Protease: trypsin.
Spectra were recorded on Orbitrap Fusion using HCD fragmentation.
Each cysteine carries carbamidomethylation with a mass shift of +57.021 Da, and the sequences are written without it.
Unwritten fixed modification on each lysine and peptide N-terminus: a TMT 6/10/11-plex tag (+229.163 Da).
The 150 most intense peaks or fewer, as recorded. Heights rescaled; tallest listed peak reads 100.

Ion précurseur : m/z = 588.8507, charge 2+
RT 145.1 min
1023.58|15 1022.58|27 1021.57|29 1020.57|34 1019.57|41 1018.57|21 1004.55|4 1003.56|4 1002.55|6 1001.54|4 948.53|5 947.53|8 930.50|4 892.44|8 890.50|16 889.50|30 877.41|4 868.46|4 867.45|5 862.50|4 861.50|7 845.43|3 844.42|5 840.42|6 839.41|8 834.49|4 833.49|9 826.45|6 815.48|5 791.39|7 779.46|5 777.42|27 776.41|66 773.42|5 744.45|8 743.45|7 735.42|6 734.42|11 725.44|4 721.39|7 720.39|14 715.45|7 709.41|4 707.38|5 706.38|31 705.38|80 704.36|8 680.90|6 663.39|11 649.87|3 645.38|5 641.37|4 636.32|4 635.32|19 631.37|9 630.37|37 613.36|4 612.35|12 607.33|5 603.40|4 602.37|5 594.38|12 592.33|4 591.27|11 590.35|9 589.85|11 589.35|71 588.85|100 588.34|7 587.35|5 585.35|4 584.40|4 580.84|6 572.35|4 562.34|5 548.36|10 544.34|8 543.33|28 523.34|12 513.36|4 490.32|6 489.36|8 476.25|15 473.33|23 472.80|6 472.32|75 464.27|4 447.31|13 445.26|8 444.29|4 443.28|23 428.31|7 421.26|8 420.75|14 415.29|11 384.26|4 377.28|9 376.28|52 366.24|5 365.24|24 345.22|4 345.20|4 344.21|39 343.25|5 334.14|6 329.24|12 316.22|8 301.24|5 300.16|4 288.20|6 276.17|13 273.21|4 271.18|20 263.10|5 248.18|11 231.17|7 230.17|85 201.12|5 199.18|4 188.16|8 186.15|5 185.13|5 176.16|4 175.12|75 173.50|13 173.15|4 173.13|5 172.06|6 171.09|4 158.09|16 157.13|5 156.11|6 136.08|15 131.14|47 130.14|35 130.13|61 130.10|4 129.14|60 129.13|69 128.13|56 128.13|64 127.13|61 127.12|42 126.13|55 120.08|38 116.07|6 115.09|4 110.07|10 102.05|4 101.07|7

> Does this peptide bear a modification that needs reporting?
No, none to report.

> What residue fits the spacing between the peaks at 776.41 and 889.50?
Observed difference: 113.09. Matching residue: leucine or isoleucine (L/I). Residue mass: 113.08.

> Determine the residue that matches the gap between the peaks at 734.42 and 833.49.
Observed 99.07, residue mass 99.07, matched to valine (V).

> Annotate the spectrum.
y(1) +R = 175.12 | y(2) +I = 288.20 | y(4) +AL = 472.32 | y(6) +FD = 734.42 | y(7) +V = 833.49 | b(1) +N = 344.21 | b(2) +V = 443.28 | b(4) +FD = 705.38 | b(5) +A = 776.41 | b(6) +L = 889.50 | y(1)-NH3 = 158.09 | y(2)-NH3 = 271.18 | y(3)-NH3 = 384.26 | y(7)-H2O = 815.48 | a(1) = 316.22 | a(2) = 415.29 | a(6) = 861.50 | parent++ = 588.85 | internal DAL = 300.16 | internal FDA = 334.14 | imm F = 120.08 | tag ion = 230.17 | reporter = 126.13 | reporter = 127.12 | reporter = 127.13 | reporter = 128.13 | reporter = 128.13 | reporter = 129.13 | reporter = 129.14 | reporter = 130.13 | reporter = 130.14 | reporter = 131.14 | tag ion 13C = 231.17 | b(1) 13C = 345.22 | b(2) 13C = 444.29 | y(4) 13C = 473.33 | parent++ 13C = 589.35 | parent++ 13C2 = 589.85 | parent++ 13C3 = 590.35 | b(4) 13C = 706.38 | b(4) 13C2 = 707.38 | y(6) 13C = 735.42 | b(5) 13C = 777.42 | y(7) 13C = 834.49 | a(6) 13C = 862.50 | b(6) 13C = 890.50

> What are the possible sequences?
1. NVFDALIR - 0.99

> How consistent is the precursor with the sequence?
We calculate m/z 588.8506, so the error is +0.3 ppm.

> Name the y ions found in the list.
y1, y2, y4, y6 and y7.